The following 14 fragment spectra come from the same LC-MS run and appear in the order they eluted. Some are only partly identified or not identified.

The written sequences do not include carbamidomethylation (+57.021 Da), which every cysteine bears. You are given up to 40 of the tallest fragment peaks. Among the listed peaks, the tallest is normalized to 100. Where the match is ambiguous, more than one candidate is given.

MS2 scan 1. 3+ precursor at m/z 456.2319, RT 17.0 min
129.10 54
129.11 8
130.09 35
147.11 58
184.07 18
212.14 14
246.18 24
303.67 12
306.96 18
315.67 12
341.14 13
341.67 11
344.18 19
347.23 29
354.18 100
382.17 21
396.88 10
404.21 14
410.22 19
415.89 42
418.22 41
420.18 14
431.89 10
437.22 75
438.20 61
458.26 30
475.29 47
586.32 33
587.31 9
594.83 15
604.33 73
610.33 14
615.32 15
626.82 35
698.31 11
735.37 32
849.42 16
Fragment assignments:
147.11  y1 +K
246.18  y2 +V
347.23  y3 +T
475.29  y4 +Q
604.33  y5 +E
735.37  y6 +M
849.42  y7 +N
610.33  y9²⁺ +K(+114.04)K
129.10  y1-H2O
130.09  y1-NH3
458.26  y4-NH3
586.32  y5-H2O
587.31  y5-NH3
Peptide: M(+15.99)K(+114.04)KNMEQTVK
Assignment confidence: possible
Next best: M(+15.99)KK(+114.04)NMEQTVK (unlikely)
Localization is not certain.

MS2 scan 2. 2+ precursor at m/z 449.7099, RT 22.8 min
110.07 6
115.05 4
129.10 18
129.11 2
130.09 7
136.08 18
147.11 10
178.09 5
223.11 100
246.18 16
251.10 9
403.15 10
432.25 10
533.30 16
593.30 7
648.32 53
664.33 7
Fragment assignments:
147.11  y1 +K
246.18  y2 +V
432.25  y4 +GE
533.30  y5 +T
648.32  y6 +D
251.10  b2 +SY
129.10  y1-H2O
130.09  y1-NH3
223.11  a2
403.15  internal-DTGE
136.08  immonium Y
Peptide: SYDTGEVK
Assignment confidence: confident
Molecular formula: C38H59N9O16
Mass error: -3.0 ppm
Matched intensity: 90%
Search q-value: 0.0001

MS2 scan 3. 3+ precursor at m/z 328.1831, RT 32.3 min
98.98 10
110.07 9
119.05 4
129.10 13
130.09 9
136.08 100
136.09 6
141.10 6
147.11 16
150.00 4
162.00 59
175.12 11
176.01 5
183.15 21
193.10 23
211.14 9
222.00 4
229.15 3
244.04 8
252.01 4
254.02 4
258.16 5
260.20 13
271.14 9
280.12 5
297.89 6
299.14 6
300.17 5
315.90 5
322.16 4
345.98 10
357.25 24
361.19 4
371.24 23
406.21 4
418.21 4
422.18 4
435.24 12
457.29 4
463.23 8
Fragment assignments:
147.11  y1 +K
260.20  y2 +L
357.25  y3 +P
300.17  b2 +GK(+114.04)
463.23  b3 +Y
129.10  y1-H2O
130.09  y1-NH3
435.24  a3
136.08  immonium Y
Peptide: GK(+114.04)YYPLK
Assignment confidence: probable
Molecular formula: C47H71N11O12
Mass error: -0.9 ppm
Matched intensity: 42%
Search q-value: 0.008

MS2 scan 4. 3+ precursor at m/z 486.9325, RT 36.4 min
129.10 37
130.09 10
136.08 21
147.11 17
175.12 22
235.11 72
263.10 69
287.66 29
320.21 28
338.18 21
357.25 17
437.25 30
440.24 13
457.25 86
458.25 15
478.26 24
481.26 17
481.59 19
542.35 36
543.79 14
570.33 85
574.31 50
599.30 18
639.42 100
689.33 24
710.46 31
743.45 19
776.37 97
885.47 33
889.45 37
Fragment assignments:
175.12  y1 +R
338.18  y2 +Y
437.25  y3 +V
574.31  y4 +H
287.66  y4²⁺
689.33  y5 +D
776.37  y6 +S
889.45  y7 +L
457.25  b4
570.33  b5 +I
885.47  b8 +LSD
481.26  precursor-NH3³⁺
136.08  immonium Y
481.59  precursor-NH3³⁺+i
Peptide: RATQILSDHVYR
Assignment confidence: confident
Molecular formula: C63H103N21O19
Mass error: +1.2 ppm
Matched intensity: 52%
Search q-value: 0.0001

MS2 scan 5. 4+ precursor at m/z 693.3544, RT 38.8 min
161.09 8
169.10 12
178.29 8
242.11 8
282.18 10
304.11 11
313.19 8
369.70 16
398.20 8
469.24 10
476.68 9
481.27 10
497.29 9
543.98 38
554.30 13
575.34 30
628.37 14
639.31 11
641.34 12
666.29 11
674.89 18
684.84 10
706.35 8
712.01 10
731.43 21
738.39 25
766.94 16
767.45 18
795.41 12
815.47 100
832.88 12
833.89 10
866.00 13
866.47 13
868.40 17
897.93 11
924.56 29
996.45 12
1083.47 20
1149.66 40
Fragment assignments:
628.37  y5
924.56  y8 +PAK
1149.66  y10 +PQ
575.34  y10²⁺
674.89  y12²⁺ +AQ
731.43  y13²⁺ +L
766.94  y14²⁺ +A
815.47  y15²⁺ +P
543.98  y15³⁺
866.00  y16²⁺ +T
304.11  b3 +TSD
161.09  a2
169.10  internal-PA
282.18  internal-PAL
313.19  internal-LAQ
481.27  internal-PALAQ
767.45  y14²⁺+i
Peptide: TSDYGQSETATPALAQPQPAKPVERK
Assignment confidence: probable
Molecular formula: C119H192N34O42
Mass error: -1.7 ppm
Matched intensity: 59%
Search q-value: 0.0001

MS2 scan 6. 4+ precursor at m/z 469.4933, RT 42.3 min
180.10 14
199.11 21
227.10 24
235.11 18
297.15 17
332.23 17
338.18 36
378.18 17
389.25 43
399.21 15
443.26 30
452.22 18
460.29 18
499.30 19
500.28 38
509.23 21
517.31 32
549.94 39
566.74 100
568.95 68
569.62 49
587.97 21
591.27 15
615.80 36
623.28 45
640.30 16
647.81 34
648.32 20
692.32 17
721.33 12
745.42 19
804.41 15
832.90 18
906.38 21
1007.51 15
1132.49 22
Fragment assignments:
389.25  y2 +K(+114.04)K
517.31  y3 +Q
745.42  y5 +DI
1007.51  y7 +FD
832.90  y13²⁺
587.97  y14³⁺ +P
623.28  b11²⁺
499.30  y3-H2O
500.28  y3-NH3
Peptide: IPEGEKVDFDDIQK(+114.04)K
Assignment confidence: likely
Next best: IPEGEKVDFDDIQKK(+114.04) (unlikely)
Localization is not certain.

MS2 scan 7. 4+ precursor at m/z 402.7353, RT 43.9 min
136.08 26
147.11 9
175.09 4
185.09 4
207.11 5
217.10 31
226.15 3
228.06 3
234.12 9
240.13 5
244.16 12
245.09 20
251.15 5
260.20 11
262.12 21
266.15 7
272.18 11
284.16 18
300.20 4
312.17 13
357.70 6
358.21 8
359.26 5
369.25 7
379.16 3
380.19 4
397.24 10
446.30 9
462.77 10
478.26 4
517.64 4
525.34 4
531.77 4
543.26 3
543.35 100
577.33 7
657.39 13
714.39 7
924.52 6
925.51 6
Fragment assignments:
147.11  y1 +K
244.16  y2 +P
478.26  y4 +FS
577.33  y5 +V
714.39  y6 +H
357.70  y6²⁺
924.52  y8 +PL
462.77  y8²⁺
226.15  y2-H2O
Peptide: AK(+114.04)EKIPLHVFSPK
Assignment confidence: likely
Next best: AKEK(+114.04)IPLHVFSPK (unlikely)
Localization is not certain.

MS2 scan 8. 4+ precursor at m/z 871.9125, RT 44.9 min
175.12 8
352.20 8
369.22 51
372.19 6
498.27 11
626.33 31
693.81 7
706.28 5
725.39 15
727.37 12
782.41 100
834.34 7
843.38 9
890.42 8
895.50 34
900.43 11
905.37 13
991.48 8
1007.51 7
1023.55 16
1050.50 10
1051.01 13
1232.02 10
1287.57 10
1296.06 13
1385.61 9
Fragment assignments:
175.12  y1 +R
369.22  y3 +PP
498.27  y4 +E
626.33  y5 +Q
725.39  y6 +V
782.41  y7 +G
895.50  y8 +L
1023.55  y9 +Q
900.43  y17²⁺
1050.50  y20²⁺ +SNV
727.37  b8
890.42  b9 +Y
991.48  b10 +T
1385.61  b13 +CYA
843.38  b16²⁺ +SNV
352.20  y3-NH3
372.19  internal-AKGD
Peptide: VAKGDAGQYTCYASNVAGKDSCSAQLGVQEPPR
Assignment confidence: probable
Molecular formula: C145H230N44O52S2
Mass error: +1.8 ppm
Matched intensity: 80%
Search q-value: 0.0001

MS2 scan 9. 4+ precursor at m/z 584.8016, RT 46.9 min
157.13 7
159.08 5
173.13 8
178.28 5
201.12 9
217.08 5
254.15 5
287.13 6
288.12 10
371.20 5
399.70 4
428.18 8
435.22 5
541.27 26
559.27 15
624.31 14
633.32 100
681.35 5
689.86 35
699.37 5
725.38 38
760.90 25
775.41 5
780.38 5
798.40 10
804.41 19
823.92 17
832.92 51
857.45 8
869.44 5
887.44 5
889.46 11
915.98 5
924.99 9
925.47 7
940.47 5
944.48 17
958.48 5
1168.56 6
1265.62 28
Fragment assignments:
371.20  y3 +HSK
699.37  y6 +ISQ
857.45  y8 +SA
944.48  y9 +S
541.27  y10²⁺ +H
1168.56  y11 +S
1265.62  y12 +P
633.32  y12²⁺
689.86  y13²⁺ +L
725.38  y14²⁺ +A
760.90  y15²⁺ +A
804.41  y16²⁺ +S
832.92  y17²⁺ +G
889.46  y18²⁺ +L
924.99  y19²⁺ +A
201.12  b2 +LS
559.27  b6
887.44  b10
958.48  b11 +A
624.31  y12-H2O²⁺
681.35  y13-NH3²⁺
823.92  y17-H2O²⁺
915.98  y19-H2O²⁺
254.15  b3-H2O
798.40  b9-H2O
869.44  b10-H2O
940.47  b11-H2O
173.13  a2
159.08  internal-SA
217.08  internal-SE
287.13  internal-GSAA
288.12  internal-ASE
Peptide: LSASEALGSAALPSHSSAISQHSK
Assignment confidence: confident
Molecular formula: C98H162N30O36
Mass error: +0.2 ppm
Matched intensity: 92%
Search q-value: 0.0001

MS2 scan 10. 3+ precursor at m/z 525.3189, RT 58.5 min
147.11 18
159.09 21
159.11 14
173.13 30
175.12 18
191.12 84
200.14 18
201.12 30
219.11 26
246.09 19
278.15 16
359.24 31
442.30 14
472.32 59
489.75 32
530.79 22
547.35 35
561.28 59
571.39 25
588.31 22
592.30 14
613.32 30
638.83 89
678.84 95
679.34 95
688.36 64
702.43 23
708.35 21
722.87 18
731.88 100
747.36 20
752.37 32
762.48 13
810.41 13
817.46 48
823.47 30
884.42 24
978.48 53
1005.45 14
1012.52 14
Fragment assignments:
147.11  y1 +K
173.13  y3²⁺ +VV
547.35  y5 +TT
442.30  b4
Peptide: KTVIIEETITTVVK
Assignment confidence: probable
Molecular formula: C71H128N16O23
Mass error: +0.7 ppm
Matched intensity: 7%
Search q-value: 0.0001
Looks chimeric with: AFMNVKHWPWMK, charge 3, m/z 525.60; its peaks: b2 219.11, y2 278.15, y4 561.28, y5 747.36, y6 884.42, y7 1012.52

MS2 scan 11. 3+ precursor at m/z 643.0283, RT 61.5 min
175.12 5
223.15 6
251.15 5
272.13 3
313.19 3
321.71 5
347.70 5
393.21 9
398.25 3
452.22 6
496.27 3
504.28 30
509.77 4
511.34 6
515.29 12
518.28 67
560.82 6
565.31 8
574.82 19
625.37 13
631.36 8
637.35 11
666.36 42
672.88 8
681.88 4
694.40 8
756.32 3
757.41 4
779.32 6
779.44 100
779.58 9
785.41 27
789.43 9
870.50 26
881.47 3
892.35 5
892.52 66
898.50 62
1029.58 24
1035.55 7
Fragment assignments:
175.12  y1 +R
452.22  y3 +YN
565.31  y4 +L
666.36  y5 +T
779.44  y6 +I
892.52  y7 +I
1029.58  y8 +H
515.29  y8²⁺
398.25  b3 +RQL
511.34  b4 +L
625.37  b5 +N
313.19  b5²⁺
785.41  b6 +C
393.21  b6²⁺
898.50  b7 +L
1035.55  b8 +H
518.28  b8²⁺
574.82  b9²⁺ +I
631.36  b10²⁺ +I
681.88  b11²⁺ +T
272.13  y2-NH3
881.47  b7-NH3
509.77  b8-NH3²⁺
672.88  b11-H2O²⁺
757.41  a6
870.50  a7
637.35  precursor-NH3³⁺
223.15  internal-LH-CO
251.15  internal-LH
Peptide: RQLLNCLHIITLYNR
Assignment confidence: confident
Molecular formula: C85H143N27O22S
Mass error: +0.5 ppm
Matched intensity: 86%
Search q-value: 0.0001

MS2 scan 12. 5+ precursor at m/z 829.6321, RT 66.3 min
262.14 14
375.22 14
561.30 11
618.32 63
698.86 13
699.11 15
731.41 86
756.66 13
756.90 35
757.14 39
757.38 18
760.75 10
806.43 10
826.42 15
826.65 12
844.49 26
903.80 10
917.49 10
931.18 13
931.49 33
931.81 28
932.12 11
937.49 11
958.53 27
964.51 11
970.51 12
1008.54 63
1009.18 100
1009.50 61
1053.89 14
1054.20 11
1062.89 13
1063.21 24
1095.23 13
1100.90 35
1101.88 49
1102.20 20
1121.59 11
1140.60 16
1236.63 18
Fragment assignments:
262.14  y2 +DK
375.22  y3 +L
561.30  y4 +W
618.32  y5 +G
731.41  y6 +I
844.49  y7 +I
958.53  y8 +N
1121.59  y9 +Y
1236.63  y10 +D
917.49  b17²⁺
1140.60  b21²⁺
760.75  b21³⁺
806.43  b22³⁺ +H
1008.54  b28³⁺
1062.89  b29³⁺ +Y
1100.90  b30³⁺ +N
Peptide: SNNFQKPKPAKGKAEAHFSLVHYAGTVDYNIIGWLDK
Assignment confidence: probable
Molecular formula: C191H287N51O53
Mass error: -2.1 ppm
Matched intensity: 42%
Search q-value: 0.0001

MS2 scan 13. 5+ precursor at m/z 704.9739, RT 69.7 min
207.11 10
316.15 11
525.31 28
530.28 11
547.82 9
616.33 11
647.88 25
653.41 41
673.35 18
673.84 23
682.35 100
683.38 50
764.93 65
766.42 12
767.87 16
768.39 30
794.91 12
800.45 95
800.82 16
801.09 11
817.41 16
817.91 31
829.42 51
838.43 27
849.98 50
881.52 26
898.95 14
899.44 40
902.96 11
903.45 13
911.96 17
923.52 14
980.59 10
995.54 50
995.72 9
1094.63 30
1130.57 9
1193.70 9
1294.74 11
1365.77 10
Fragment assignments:
525.31  y5
653.41  y6 +K
881.52  y8 +LD
980.59  y9 +V
1094.63  y10 +N
547.82  y10²⁺
1193.70  y11 +V
1294.74  y12 +T
647.88  y12²⁺
1365.77  y13 +A
764.93  y14²⁺ +Y
800.45  y15²⁺ +A
849.98  y16²⁺ +V
923.52  y17²⁺ +F
995.54  y19²⁺ +GS
682.35  b13²⁺
794.91  b16²⁺ +PAG
530.28  b16³⁺
838.43  b17²⁺ +S
911.96  b18²⁺ +F
616.33  b12-H2O²⁺
673.35  b13-H2O²⁺
673.84  b13-NH3²⁺
829.42  b17-H2O²⁺
902.96  b18-H2O²⁺
903.45  b18-NH3²⁺
Peptide: RSDGGKYVITATNPAGSFVAYATVNVLDKPGPVR
Assignment confidence: probable
Molecular formula: C157H250N44O48
Mass error: -4.1 ppm
Matched intensity: 74%
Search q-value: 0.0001

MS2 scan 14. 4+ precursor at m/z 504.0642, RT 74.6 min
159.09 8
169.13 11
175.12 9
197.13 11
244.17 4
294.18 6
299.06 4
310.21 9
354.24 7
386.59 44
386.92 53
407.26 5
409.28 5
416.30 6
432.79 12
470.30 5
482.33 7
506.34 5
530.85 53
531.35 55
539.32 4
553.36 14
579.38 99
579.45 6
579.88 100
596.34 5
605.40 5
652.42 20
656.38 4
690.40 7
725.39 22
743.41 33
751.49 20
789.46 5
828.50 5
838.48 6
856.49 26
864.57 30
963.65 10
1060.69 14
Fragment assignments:
175.12  y1 +R
416.30  y3 +LK
553.36  y4 +H
652.42  y5 +V
751.49  y6 +V
864.57  y7 +L
432.79  y7²⁺
963.65  y8 +V
482.33  y8²⁺
1060.69  y9 +P
530.85  y9²⁺
354.24  y9³⁺
579.38  y10²⁺ +P
386.59  y10³⁺
470.30  b4
656.38  b5 +W
743.41  b6 +S
856.49  b7 +L
725.39  b6-H2O
838.48  b7-H2O
828.50  a7
169.13  internal-PV-CO
197.13  internal-PV
294.18  internal-PPV
310.21  internal-PVL
407.26  internal-LPPV
409.28  internal-PVLV
506.34  internal-PPVLV
605.40  internal-PPVLVV
159.09  immonium W
386.92  y10³⁺+i
531.35  y9²⁺+i
579.88  y10²⁺+i
Peptide: KLDLWSLPPVLVVHLKR
Assignment confidence: confident
Molecular formula: C97H161N25O21
Mass error: -1.1 ppm
Matched intensity: 95%
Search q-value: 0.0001

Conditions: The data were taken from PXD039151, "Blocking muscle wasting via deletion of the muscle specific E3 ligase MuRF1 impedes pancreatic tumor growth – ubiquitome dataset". Biological source: Mus musculus. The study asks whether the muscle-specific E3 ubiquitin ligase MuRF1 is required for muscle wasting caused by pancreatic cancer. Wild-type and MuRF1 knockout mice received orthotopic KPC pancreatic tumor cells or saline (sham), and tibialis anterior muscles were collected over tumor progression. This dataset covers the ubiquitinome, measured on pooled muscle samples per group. Sample details: material: tibialis anterior muscle (pooled); extract: diGly (K-ε-GG) ubiquitin remnant peptide enrichment. Digestion protease: trypsin. Run on Orbitrap Fusion Lumos, fragmented with HCD.